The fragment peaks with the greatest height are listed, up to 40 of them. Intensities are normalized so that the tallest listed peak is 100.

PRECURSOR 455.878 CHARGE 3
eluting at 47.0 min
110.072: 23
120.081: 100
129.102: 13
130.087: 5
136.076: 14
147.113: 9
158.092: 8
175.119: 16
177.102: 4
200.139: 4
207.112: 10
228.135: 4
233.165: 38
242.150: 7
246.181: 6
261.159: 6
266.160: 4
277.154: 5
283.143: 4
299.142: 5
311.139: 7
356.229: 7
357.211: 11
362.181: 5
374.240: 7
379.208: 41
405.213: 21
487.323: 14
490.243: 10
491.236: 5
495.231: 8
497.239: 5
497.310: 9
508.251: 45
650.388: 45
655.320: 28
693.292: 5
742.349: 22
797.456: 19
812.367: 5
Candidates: {"HKNDESFEGFR": "99%"}
PTMs: none | Chemical formula: C59H84N18O20 | Calculated monoisotopic mass: 1364.6109 Da | Share of listed intensity explained: 52% | Backbone bonds with an ion: 7 of 10 | Measured neutral mass: 1364.612 Da | Order taken from the database: H1-K2, N3-D4, G9-F10
Peak annotations: 175.119 (y1) | 379.208 (y3) | 508.251 (y4) | 655.320 (y5) | 742.349 (y6) | 266.160 (b2) | 495.231 (b4) | 158.092 (y1-NH3) | 362.181 (y3-NH3) | 490.243 (y4-H2O) | 693.292 (b6-H2O) | 110.072 (imm. H) | 120.081 (imm. F)

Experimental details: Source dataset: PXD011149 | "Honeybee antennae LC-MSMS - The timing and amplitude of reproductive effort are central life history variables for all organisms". The sample is from Apis mellifera. Nurse bee antennae homogenized in liquid nitrogen, urea/thiourea/CHAPS lysis, trypsin digestion, high pH reversed-phase fractionation into 7 fractions; nano-LC-MS/MS on Q Exactive HF with EASY-nLC 1200; label-free quantification in PEAKS. Proteolysis was carried out with trypsin.